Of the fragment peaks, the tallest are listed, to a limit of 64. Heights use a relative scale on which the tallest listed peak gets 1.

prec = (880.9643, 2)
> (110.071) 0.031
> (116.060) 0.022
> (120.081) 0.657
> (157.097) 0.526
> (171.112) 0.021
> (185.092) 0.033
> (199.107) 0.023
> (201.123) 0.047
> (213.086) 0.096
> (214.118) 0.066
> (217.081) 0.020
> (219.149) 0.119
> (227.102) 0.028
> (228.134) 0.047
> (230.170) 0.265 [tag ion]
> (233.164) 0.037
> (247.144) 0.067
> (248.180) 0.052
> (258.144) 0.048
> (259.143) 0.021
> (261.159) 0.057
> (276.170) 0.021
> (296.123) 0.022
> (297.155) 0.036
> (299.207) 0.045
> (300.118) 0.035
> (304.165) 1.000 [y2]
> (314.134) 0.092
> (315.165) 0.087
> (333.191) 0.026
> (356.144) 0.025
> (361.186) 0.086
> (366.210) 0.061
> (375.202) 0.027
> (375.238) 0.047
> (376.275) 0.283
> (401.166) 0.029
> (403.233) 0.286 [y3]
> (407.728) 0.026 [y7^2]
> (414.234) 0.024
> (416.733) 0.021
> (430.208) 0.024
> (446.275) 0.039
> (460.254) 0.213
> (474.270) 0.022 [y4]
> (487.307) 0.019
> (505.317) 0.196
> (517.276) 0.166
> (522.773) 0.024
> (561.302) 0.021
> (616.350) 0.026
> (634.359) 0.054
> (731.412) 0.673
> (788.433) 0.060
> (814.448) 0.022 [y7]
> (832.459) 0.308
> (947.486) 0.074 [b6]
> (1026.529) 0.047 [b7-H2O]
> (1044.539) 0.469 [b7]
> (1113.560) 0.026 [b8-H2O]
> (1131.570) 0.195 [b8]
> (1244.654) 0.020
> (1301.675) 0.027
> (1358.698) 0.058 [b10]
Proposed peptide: (tmt)-M(ox)EALQEPSRAVQ(deam)R 90%
Chemical formula: C70[13C]4H126N21[15N]O25S
Theoretical neutral mass: 1759.9090 Da
Explained intensity: 34%
Bonds covered: 6 of 12
Neutral mass: 1759.914 Da
Order not shown by the fragments: M1-E6, Q12-R13

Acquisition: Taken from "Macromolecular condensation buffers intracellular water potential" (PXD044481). The sample was taken from Mus musculus. Sample details: material: primary lung fibroblasts; tmt channels: control, hypoosmotic, hyperosmotic, low temperature, high temperature (duplicates) mixed in one run. Digestion protease: trypsin. Note that the data were acquired on Q Exactive with HCD fragmentation.